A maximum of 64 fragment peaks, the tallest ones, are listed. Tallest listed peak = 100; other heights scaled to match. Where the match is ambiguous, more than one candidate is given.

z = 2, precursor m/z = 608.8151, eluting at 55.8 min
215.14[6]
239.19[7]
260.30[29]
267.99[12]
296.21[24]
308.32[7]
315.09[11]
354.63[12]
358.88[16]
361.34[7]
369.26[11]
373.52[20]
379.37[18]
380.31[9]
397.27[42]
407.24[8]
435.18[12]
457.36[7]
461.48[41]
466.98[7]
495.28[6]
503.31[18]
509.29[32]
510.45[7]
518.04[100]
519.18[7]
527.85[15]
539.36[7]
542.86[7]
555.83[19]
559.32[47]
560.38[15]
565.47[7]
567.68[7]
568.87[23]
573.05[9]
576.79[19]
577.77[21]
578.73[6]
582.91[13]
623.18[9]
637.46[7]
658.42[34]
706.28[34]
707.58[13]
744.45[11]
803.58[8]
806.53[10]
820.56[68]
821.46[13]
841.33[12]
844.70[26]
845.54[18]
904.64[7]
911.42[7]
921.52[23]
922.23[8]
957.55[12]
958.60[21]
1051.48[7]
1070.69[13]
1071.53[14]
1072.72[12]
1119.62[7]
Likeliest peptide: [Gln->pyro-Glu]-QALTNM[Oxidation]GEILK (confidence 0.99)
PTMs: cyclisation to pyroglutamate on the N-terminus and oxidation on M6; Formula: C52H89N13O18S; Bond coverage: 8 of 10; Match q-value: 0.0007; Species: Sus scrofa
Peak assignments:
- y9 2+, 518.04
- y7, 820.56
- y5, 559.32
- b4, 397.27
- y8 2+, 461.48
- b6, 658.42
- y6, 706.28
- y2, 260.30
- b3, 296.21
- y8, 921.52
- y3, 373.52
- b4-H2O, 379.37
- y5 M+1, 560.38
- y7 M+1, 821.46
- b10, 1070.69
- b9, 957.55
- a4, 369.26
- y8-NH3, 904.64

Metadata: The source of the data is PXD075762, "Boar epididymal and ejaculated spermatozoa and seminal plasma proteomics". Species: Sus scrofa domesticus. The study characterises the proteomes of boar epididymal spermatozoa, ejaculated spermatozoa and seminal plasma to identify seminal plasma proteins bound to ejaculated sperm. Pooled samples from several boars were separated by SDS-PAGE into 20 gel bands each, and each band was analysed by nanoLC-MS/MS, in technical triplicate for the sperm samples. The sample: strain: Pietrain; material: epididymal spermatozoa; health: mature fertile; fraction: gel band 19; extract: SDS extraction, SDS-PAGE in-gel tryptic digest. Digested with trypsin. Which instrument and fragmentation? LTQ Orbitrap Velos and CID. The fragment scans are low resolution (about ±0.5 m/z).